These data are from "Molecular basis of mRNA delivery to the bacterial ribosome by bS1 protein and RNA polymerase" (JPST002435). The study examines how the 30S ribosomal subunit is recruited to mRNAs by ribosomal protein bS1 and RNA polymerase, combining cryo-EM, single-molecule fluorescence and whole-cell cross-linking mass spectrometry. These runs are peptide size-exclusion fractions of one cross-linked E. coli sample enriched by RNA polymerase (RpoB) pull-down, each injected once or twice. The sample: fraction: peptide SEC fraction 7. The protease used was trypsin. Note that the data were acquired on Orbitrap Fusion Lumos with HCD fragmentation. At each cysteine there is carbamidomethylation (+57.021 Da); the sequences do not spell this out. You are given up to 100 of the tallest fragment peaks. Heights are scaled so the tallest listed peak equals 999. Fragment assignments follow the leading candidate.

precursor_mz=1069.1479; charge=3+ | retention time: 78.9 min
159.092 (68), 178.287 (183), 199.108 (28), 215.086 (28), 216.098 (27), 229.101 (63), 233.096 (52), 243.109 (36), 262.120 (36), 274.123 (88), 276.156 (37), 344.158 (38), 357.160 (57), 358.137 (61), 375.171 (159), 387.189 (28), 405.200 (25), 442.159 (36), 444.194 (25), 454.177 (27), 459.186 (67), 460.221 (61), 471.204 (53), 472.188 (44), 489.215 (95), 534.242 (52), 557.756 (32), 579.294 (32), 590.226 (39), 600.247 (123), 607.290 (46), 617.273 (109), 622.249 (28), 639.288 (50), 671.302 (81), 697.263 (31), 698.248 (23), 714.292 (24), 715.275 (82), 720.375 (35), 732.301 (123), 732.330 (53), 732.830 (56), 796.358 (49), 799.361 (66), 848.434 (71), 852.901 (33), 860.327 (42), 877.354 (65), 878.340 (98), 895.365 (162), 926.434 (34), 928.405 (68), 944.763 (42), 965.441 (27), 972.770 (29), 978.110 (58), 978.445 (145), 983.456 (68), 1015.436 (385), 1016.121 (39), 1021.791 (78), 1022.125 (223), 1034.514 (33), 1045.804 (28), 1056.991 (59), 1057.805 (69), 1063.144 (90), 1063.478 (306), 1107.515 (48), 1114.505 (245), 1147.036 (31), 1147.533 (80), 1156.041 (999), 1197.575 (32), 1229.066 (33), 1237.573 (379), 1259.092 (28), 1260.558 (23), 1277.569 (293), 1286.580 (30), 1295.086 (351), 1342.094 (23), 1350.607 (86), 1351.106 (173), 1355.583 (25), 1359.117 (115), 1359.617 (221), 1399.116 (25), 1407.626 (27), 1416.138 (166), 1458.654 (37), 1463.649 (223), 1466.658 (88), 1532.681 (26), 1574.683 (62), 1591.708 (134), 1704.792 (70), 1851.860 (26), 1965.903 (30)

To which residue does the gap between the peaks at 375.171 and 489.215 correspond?
Gap 114.044: asparagine (N), residue mass 114.043.

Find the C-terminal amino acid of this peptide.
Lysine [K].

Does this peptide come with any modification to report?
No, none.

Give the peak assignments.
m/z 276.156: y2
m/z 405.200: y3
m/z 534.242: y4
m/z 671.302: y5
m/z 799.361: y6
m/z 928.405: y7
m/z 1015.436: y8
m/z 1114.505: y9
m/z 557.756: y9^2
m/z 1277.569: y10
m/z 639.288: y10^2
m/z 1463.649: y11
m/z 732.330: y11^2
m/z 1591.708: y12
m/z 796.358: y12^2
m/z 1704.792: y13
m/z 852.901: y13^2
m/z 1851.860: y14
m/z 926.434: y14^2
m/z 1965.903: y15
m/z 983.456: y15^2
m/z 1056.991: y16^2
m/z 1107.515: y17^2
m/z 1156.041: y18^2
m/z 1237.573: y19^2
m/z 1295.086: y20^2
m/z 1359.117: y21^2
m/z 1416.138: y22^2
m/z 1466.658: y23^2
m/z 978.110: y23^3
m/z 1021.791: y24^3
m/z 274.123: b3
m/z 375.171: b4
m/z 489.215: b5
m/z 617.273: b6
m/z 732.301: b7
m/z 895.365: b8
m/z 387.189: y3-H2O
m/z 1574.683: y12-NH3
m/z 1147.036: y18-H2O^2
m/z 1147.533: y18-NH3^2
m/z 1229.066: y19-NH3^2
m/z 1286.580: y20-NH3^2
m/z 1350.607: y21-NH3^2
m/z 1407.626: y22-NH3^2
m/z 357.160: b4-H2O
m/z 471.204: b5-H2O
m/z 472.188: b5-NH3
m/z 600.247: b6-NH3
m/z 714.292: b7-H2O
m/z 715.275: b7-NH3
m/z 877.354: b8-H2O
m/z 878.340: b8-NH3
m/z 1063.144: precursor-H2O^3
m/z 1063.478: precursor-NH3^3
m/z 199.108: internal PT
m/z 215.086: internal MT-H2O
m/z 216.098: internal TN
m/z 233.096: internal MT
m/z 243.109: internal NQ
m/z 262.120: internal FN
m/z 344.158: internal TNQ
m/z 358.137: internal NQD
m/z 459.186: internal TNQD
m/z 460.221: internal PTFN
m/z 607.290: internal PTFNF
m/z 720.375: internal PTFNFL
m/z 159.092: W immonium
m/z 732.830: y11^2 13C
m/z 978.445: y23^3 13C
m/z 1022.125: y24^3 13C
m/z 1351.106: y21-NH3^2 13C
m/z 1359.617: y21^2 13C

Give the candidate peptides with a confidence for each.
AAMTNQDYPTFNFLQWYVSEQHEEEK
Estimated confidence: firm, 99%